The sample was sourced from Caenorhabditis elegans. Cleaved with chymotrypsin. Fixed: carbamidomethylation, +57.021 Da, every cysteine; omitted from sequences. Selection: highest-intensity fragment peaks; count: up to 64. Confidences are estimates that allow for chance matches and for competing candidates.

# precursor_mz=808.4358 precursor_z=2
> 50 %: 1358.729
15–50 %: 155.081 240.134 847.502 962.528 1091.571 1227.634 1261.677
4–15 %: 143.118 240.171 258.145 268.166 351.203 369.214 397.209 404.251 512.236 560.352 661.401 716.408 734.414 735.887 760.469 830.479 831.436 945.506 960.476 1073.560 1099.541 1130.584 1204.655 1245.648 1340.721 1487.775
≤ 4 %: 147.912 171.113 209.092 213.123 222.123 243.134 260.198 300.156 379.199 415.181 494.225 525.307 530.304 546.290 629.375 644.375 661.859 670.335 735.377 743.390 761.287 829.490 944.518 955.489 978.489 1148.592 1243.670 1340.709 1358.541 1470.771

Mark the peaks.
1358.729: y13
847.502: y8
1091.571: y10
962.528: y9
1261.677: y12
155.081: int. PG
240.134: b2-H2O
268.166: int. PGL
661.401: y6
512.236: int. PGLED
397.209: int. EPGL
1204.655: y11
258.145: b2
760.469: y7
1340.721: y13-H2O
1073.560: y10-H2O
143.118: int. GL-CO
560.352: y5
404.251: y4
830.479: y8-NH3
1487.775: y14
945.506: y9-NH3
260.198: y2
300.156: int. GLE
546.290: y10++
171.113: int. GL
1243.670: y12-H2O
644.375: y6-NH3
243.134: int. LE
944.518: y9-H2O
829.490: y8-H2O
525.307: b5
670.335: b13-NH3++
415.181: int. GLED

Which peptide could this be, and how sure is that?
KEPGLEDSVTRSGKL, secure

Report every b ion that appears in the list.
b2 and b5.